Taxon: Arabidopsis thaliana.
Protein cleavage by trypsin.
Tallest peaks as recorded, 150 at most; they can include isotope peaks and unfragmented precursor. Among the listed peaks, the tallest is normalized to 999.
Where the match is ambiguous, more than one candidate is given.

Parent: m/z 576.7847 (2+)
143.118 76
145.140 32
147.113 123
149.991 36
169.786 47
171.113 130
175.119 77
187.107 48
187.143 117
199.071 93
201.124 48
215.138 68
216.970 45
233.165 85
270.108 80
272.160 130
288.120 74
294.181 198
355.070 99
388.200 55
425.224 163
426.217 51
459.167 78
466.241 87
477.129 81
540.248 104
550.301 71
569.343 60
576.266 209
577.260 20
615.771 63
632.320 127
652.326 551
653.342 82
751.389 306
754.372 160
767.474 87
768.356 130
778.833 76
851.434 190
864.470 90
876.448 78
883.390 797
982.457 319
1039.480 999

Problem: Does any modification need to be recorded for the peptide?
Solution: Negative.

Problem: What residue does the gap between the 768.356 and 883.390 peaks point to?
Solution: The residue mass of aspartate (D) is 115.027, which matches the gap of 115.034.

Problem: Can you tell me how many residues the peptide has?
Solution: 10 residues in total.

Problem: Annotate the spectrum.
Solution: y9 = 1039.480; y7 = 883.390; y8 = 982.457; y2 = 294.181; y3 = 425.224; y6 = 768.356; b2 = 171.113; y1 = 147.113; y4 = 540.248; y5 = 653.342; a2 = 143.118

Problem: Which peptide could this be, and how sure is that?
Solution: LGVDDLDMFK - 99%

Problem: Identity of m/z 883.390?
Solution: The ion observed at m/z 883.390 is y7. It represents the last 7 residues (DDLDMFK), charge 1+.

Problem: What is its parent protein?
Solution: Probable alpha,alpha-trehalose-phosphate synthase [UDP-forming] 11 (TPS11, Q9ZV48), residues 329 to 338 (not unique: other genes encoding it, 3).

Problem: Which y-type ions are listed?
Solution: y1, y2, y3, y4, y5, y6, y7, y8 and y9.